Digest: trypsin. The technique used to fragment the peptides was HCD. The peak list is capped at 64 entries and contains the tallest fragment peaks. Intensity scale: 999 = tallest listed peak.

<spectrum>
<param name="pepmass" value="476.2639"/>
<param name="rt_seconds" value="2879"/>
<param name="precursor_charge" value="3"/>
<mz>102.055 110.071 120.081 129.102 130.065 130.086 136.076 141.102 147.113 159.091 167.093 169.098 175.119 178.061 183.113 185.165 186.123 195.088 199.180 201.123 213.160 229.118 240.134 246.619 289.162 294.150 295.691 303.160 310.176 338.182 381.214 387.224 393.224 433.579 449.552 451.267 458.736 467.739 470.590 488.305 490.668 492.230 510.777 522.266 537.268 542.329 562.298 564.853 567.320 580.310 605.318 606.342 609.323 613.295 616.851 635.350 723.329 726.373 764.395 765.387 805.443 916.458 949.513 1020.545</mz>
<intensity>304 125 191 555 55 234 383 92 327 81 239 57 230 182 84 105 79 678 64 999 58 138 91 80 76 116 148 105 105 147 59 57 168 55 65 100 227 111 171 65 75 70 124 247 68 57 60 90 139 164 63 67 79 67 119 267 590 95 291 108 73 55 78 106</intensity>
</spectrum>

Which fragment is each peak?
175.119 (y1 +R); 393.224 (y3 +AF); 522.266 (y4 +E); 635.350 (y5 +L); 764.395 (y6 +E); 949.513 (y7 +K[Carbamidomethyl]); 1020.545 (y8 +A); 510.777 (y8 2+); 567.320 (y9 2+ +L); 616.851 (y10 2+ +V); 195.088 (b2 +GH); 167.093 (a2); 470.590 (prec-NH3 3+); 102.055 (imm. E); 110.071 (imm. H); 120.081 (imm. F)

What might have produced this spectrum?
GHVLAK[Carbamidomethyl]ELEAFR
Estimated confidence: very likely
Alternatives: nothing close

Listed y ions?
y1, y3, y4, y5, y6, y7, y8, y9 and y10.